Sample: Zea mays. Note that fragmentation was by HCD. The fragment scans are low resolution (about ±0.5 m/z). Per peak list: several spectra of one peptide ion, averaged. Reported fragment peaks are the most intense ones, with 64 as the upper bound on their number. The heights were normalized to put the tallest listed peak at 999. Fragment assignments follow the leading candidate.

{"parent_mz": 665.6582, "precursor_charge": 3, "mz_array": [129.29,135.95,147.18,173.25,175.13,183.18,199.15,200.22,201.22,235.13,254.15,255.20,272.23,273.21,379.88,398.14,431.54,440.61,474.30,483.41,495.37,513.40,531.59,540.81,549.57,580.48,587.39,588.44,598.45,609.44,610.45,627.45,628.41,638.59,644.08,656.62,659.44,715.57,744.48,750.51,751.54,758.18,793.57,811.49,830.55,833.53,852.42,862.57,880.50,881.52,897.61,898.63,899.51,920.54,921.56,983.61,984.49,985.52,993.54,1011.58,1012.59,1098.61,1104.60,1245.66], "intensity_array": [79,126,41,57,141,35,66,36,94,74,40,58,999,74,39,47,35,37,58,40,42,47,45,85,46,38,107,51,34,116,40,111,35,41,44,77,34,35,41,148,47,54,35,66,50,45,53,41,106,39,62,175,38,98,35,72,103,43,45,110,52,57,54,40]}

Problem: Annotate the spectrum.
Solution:
175.13 → y1 +R
272.23 → y2 +P
474.30 → y4 +SD
587.39 → y5 +L
750.51 → y6 +Y
897.61 → y7 +M[Oxidation]
984.49 → y8 +S
513.40 → b4
627.45 → b5 +N
811.49 → b7 +PS
898.63 → b8 +S
1011.58 → b9 +I
1098.61 → b10 +S
1245.66 → b11 +M[Oxidation]
862.57 → b15(2+)
255.20 → y2-NH3
495.37 → b4-H2O
609.44 → b5-H2O
993.54 → b9-H2O
201.22 → a2
880.50 → y7-NH3 or b8-H2O
588.44 → y5 isotope
628.41 → b5 isotope
751.54 → y6 isotope
899.51 → b8 isotope
985.52 → y8 isotope
1012.59 → b9 isotope

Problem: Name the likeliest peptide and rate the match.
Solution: EVQRNPSSISM[Oxidation]YLSDPR
Estimated confidence: confident, 99%
Could also be: none in contention

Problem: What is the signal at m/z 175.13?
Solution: The m/z 175.13 peak is y1, meaning the last residue (R), charge 1+.

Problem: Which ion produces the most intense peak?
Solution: The ion observed at m/z 272.23 is y2. It represents the last 2 residues (PR), charge 1+.

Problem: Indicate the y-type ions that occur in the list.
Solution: y1, y2, y4, y5, y6, y7 and y8.

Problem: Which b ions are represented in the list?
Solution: b4, b5, b7, b8, b9, b10, b11 and b15.